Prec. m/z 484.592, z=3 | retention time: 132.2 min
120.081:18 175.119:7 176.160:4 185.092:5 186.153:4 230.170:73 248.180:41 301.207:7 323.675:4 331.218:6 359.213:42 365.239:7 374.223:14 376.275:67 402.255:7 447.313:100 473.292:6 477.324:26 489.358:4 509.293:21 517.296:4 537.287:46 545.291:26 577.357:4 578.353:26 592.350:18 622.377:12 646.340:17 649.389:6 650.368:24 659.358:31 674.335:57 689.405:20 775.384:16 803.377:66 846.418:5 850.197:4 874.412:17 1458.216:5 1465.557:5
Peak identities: 447.313 -> y2; 230.170 -> cleaved tag; 376.275 -> y1; 803.377 -> b4; 674.335 -> b3; 359.213 -> b1; 545.291 -> b2; 578.353 -> y3; 646.340 -> a3; 874.412 -> b5; 775.384 -> a4; 649.389 -> y4; 331.218 -> a1; 846.418 -> a5; 517.296 -> a2
Rank 1: (+229.16)-EWEEAMAK(+229.16)
P(correct): 99%
PTMs: a TMT 6/10/11-plex tag on the N-terminus and a TMT 6/10/11-plex tag on K8
Elemental formula: C59[13C]8H104N12[15N]2O19S
Bond coverage: 7 of 7
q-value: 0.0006
Taxon: Homo sapiens

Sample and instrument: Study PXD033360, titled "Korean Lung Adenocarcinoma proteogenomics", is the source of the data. Species sampled: Homo sapiens. Digested with trypsin. MS/MS on Q Exactive, fragmentation by HCD.